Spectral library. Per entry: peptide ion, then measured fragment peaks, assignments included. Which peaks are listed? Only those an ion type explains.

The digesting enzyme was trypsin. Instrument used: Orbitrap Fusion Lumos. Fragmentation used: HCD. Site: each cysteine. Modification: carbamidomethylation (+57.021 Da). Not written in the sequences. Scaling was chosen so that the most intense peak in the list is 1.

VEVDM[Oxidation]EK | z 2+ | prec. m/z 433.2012
102.0547 (int. 0.15) (imm(E))
129.1019 (int. 0.54) (y_1-H2O)
130.0860 (int. 0.27) (y_1-NH3)
147.1123 (int. 0.28) (y_1)
201.1230 (int. 1.00) (a_2)
229.1178 (int. 0.44) (b_2)
276.1546 (int. 0.14) (y_2)
423.1891 (int. 0.15) (y_3)
538.2156 (int. 0.28) (y_4)
573.2874 (int. 0.54) (y_5-CH4SO)
637.2846 (int. 0.52) (y_5)
702.3299 (int. 0.24) (y_6-CH4SO)
766.3304 (int. 0.28) (y_6)
Confidence in the match: near certain

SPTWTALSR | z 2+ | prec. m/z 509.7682
157.0968 (int. 0.41) (a_2)
159.0914 (int. 0.09) (imm(W))
171.1125 (int. 0.07) (int PT-CO)
175.1186 (int. 0.08) (y_1)
185.0916 (int. 0.26) (b_2)
199.1073 (int. 0.08) (int PT)
258.1442 (int. 0.05) (a_3)
260.1388 (int. 0.12) (int TW-CO)
262.1504 (int. 0.06) (y_2)
268.1288 (int. 0.11) (b_3-H2O)
286.1391 (int. 0.13) (b_3)
288.1337 (int. 0.09) (int TW)
375.2344 (int. 0.10) (y_3)
408.7209 (int. 0.22) (y_7-H2O++)
446.2713 (int. 0.29) (y_4)
454.2076 (int. 0.05) (b_4-H2O)
466.2526 (int. 0.29) (y_8++)
500.7632 (int. 0.08) (precursor-H2O++)
547.3186 (int. 1.00) (y_5)
733.3972 (int. 0.79) (y_6)
816.4345 (int. 0.08) (y_7-H2O)
834.4442 (int. 0.86) (y_7)
Confidence in the match: near certain

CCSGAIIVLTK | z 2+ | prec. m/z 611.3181
129.1017 (int. 0.37) (y_1-H2O)
293.0732 (int. 0.33) (a_2)
321.0685 (int. 0.41) (b_2)
361.2448 (int. 0.38) (y_3)
573.3938 (int. 0.34) (y_5)
762.3302 (int. 0.32) (b_7)
814.5385 (int. 0.57) (y_8)
901.5710 (int. 1.00) (y_9)
Confidence in the match: near certain

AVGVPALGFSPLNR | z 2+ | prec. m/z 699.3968
143.1175 (int. 0.06) (a_2)
171.1119 (int. 0.07) (b_2)
175.1181 (int. 0.06) (y_1)
228.1335 (int. 0.27) (b_3)
282.1805 (int. 0.04) (int PAL)
299.2068 (int. 0.23) (a_4)
327.2016 (int. 0.11) (b_4)
536.2986 (int. 0.19) (y_10++)
586.3306 (int. 0.05) (y_5)
733.4006 (int. 0.04) (y_6)
790.4191 (int. 0.21) (y_7)
903.5042 (int. 0.09) (y_8)
974.5402 (int. 0.08) (y_9)
1054.5638 (int. 0.05) (y_10-NH3)
1071.5917 (int. 1.00) (y_10)
Confidence in the match: near certain